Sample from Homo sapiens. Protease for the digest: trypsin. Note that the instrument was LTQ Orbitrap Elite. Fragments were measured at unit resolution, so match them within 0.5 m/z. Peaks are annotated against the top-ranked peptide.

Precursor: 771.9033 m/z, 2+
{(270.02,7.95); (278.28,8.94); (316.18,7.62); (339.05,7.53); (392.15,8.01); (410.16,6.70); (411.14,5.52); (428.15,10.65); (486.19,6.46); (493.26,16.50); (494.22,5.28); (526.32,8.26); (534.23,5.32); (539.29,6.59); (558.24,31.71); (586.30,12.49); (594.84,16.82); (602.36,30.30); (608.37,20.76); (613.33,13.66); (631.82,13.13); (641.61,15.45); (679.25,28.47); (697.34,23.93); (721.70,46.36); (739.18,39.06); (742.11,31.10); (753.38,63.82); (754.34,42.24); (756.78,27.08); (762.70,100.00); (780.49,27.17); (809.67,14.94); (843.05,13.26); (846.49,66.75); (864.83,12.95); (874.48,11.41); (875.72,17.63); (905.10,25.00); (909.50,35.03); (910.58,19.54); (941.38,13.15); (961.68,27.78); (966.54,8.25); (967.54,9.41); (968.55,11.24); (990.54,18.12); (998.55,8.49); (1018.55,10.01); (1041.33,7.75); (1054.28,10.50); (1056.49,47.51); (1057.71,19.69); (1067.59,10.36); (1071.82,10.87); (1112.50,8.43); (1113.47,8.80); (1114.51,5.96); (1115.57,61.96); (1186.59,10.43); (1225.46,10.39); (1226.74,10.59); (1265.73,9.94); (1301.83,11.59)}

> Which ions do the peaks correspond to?
y2: 278.28
y3: 392.15
y5: 602.36
y7: 846.49
y9: 1018.55
y10: 1115.57
y10++: 558.24
y11: 1186.59
b4: 428.15
b7: 697.34
b9: 941.38
b12: 1265.73
b3-H2O: 339.05
b4-H2O: 410.16
b7-H2O: 679.25
prec-H2O++: 762.70

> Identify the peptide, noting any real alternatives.
QIDAPGDPFPLNPR(+6)
Confidence in the match: very high
Not ruled out: none found

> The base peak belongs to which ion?
m/z 762.70 is identified as prec-H2O++, representing the whole peptide after loss of water.